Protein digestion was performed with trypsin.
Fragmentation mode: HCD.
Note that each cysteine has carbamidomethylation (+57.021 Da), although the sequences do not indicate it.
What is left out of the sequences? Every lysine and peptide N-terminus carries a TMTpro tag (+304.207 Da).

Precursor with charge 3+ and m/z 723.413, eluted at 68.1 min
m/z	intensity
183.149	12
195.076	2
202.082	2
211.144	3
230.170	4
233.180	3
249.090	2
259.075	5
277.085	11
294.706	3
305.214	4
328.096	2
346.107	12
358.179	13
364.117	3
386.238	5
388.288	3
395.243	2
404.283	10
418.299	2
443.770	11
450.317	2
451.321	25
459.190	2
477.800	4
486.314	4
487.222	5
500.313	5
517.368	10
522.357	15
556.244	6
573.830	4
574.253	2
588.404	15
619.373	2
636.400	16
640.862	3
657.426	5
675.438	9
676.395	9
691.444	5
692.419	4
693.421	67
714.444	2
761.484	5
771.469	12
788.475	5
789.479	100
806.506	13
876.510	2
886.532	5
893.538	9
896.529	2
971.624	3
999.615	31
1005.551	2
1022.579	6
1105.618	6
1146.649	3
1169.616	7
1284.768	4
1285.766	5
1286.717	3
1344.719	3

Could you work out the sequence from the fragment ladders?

The precursor ion (m/z 723.413, charge 3+) has a neutral mass of 2167.217 Da.

Series: y; read from: C-terminus; start: water plus a proton (19.018):
y1 451.321: +432.303 = K(+304.21)
y2 522.357: +71.036 = A
y3 636.400: +114.043 = N
y4 693.421: +57.021 = G
y5 806.506: +113.085 = L/I
y6 893.538: +87.032 = S
y7 1022.579: +129.041 = E
y8 1169.616: +147.037 = M(+15.99)
Mass difference, last y ion to MH+: 998.61 = residues not identified by this step

The b-ion series, read from the N-terminus, with a start of 1.007 (one proton):
b1 404.283: +403.276 = V with the terminal +304.21
b2 517.368: +113.085 = L/I
b3 588.404: +71.036 = A
b4 675.438: +87.034 = S
b5 789.479: +114.041 = N
b6 886.532: +97.053 = P
b7 999.615: +113.083 = L/I
b8 1146.649: +147.034 = M(+15.99)

Peptide match VLASNPIM(+15.99)ESIGNAK; calc. mass 2167.217 Da. Note that the steps do not separate L from I.

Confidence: confident, 99%
Ion assignments: 451.32 = y1, 522.36 = y2, 636.40 = y3, 693.42 = y4, 806.51 = y5, 893.54 = y6, 1022.58 = y7, 1169.62 = y8, 404.28 = b1, 517.37 = b2, 588.40 = b3, 675.44 = b4, 789.48 = b5, 886.53 = b6, 999.62 = b7, 1146.65 = b8, 619.37 = y3-NH3, 676.40 = y4-NH3, 395.24 = y5-NH3^2, 876.51 = y6-NH3, 1005.55 = y7-NH3, 1105.62 = y8-CH4SO, 657.43 = b4-H2O, 771.47 = b5-H2O, 1344.72 = b10-H2O, 761.48 = a5, 971.62 = a7, 183.15 = int. PI-CO, 202.08 = int. SN, 211.14 = int. PI, 249.09 = int. M(+15.99)E-CO, 259.08 = int. M(+15.99)E-H2O, 277.09 = int. M(+15.99)E, 346.11 = int. M(+15.99)ES-H2O, 358.18 = int. PIM(+15.99), 364.12 = int. M(+15.99)ES, 487.22 = int. PIM(+15.99)E, 574.25 = int. PIM(+15.99)ES, 305.21 = cleaved tag